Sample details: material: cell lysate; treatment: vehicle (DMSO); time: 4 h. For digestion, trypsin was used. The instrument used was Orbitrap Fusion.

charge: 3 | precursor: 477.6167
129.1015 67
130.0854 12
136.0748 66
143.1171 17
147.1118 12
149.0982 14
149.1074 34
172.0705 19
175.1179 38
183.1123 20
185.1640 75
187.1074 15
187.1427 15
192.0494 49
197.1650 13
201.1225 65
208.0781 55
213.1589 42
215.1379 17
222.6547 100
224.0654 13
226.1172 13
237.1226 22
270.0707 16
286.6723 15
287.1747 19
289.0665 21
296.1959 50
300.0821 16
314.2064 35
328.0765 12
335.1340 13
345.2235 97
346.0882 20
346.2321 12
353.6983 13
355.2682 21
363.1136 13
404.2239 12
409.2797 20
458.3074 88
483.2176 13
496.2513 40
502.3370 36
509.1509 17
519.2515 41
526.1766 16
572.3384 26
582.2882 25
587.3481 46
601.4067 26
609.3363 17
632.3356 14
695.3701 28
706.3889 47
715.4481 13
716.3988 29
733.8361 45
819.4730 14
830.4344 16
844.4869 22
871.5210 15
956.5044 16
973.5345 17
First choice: KLIFVNEELGIR
Probability: 0.99
Theoretical neutral mass: 1429.8293 Da
Intensity explained: 25%
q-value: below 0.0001
Order not shown by the fragments: K1-I3, G10-I11
Fragment matches: y1 = 175.1179, y3 = 345.2235, b3 = 355.2682, y4 = 458.3074, b4 = 502.3370, y5 = 587.3481, b5 = 601.4067, b6 = 715.4481, y6 = 716.3988, y7 = 830.4344, b7 = 844.4869, b8-NH3 = 956.5044, b8 = 973.5345